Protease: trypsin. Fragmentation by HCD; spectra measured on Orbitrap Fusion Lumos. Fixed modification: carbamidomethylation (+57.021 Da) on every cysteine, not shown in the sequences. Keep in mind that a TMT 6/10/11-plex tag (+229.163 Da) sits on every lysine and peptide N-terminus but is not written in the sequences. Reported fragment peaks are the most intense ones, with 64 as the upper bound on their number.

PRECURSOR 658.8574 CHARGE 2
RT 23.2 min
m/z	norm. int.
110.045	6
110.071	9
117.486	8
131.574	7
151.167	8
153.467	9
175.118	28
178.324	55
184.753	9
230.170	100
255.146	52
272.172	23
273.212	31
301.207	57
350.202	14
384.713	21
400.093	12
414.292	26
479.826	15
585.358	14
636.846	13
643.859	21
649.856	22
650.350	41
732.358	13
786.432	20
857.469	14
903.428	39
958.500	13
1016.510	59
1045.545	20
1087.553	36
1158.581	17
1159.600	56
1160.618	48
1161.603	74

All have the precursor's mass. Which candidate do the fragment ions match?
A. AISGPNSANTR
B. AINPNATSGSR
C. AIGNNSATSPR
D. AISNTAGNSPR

C: AIGNNSATSPR. Ion matches (b and y): 5 for A, 5 for B, 11 for C and 8 for D.

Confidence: 99%
Annotated peaks:
175.118: y1
230.170: intact tag
255.146: y2-NH3
272.172: y2
273.212: a1
301.207: b1
414.292: b2
585.358: b4
649.856: prec-H2O++
650.350: prec-NH3++
732.358: y7
786.432: b6
857.469: b7
903.428: y9
1016.510: y10
1045.545: b9